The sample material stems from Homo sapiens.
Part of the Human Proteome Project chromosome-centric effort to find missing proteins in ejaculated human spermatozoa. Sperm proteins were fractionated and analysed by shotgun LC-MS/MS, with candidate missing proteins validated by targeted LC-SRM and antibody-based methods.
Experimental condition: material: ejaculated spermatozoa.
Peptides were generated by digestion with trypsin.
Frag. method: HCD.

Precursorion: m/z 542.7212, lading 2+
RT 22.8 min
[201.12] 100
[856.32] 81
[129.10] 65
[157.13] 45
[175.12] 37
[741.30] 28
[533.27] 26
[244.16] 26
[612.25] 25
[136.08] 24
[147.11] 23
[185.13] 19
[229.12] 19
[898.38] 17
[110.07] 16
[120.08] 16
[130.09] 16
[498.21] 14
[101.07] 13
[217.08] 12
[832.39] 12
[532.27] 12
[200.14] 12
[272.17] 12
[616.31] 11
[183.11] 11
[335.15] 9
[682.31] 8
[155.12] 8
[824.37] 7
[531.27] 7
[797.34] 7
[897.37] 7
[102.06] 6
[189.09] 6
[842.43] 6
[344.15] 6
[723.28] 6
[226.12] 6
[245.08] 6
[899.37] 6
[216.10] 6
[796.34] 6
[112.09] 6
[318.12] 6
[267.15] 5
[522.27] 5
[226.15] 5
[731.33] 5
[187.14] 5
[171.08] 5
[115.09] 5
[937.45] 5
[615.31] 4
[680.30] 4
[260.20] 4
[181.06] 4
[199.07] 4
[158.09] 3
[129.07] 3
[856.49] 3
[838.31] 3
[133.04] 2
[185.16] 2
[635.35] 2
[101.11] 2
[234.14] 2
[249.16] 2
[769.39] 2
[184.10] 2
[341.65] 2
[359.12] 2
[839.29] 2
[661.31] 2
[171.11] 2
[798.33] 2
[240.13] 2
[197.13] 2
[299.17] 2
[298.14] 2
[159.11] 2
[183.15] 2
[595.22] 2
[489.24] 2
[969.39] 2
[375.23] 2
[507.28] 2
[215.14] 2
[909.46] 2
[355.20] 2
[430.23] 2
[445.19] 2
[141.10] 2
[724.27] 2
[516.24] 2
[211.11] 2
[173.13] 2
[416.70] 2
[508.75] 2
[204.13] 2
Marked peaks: 175.12 is y1 +R | 335.15 is y2 +C(cam) | 498.21 is y3 +Y | 612.25 is y4 +N | 741.30 is y5 +E | 856.32 is y6 +D | 229.12 is b2 +N(deam)L | 344.15 is b3 +D | 158.09 is y1-NH3 | 318.12 is y2-NH3 | 595.22 is y4-NH3 | 723.28 is y5-H2O | 724.27 is y5-NH3 | 838.31 is y6-H2O | 211.11 is b2-H2O | 201.12 is a2 | 359.12 is internal DEN | 102.06 is immonium E | 112.09 is immonium R-NH3 | 133.04 is immonium C(cam) | 136.08 is immonium Y
Call: N(deam)LDENYC(cam)R 99%
Elemental formula: C43H65N13O18S | Precursor mass error: -1.2 ppm | Bond coverage: 6 of 7 | Precursor neutral mass: 1083.428 Da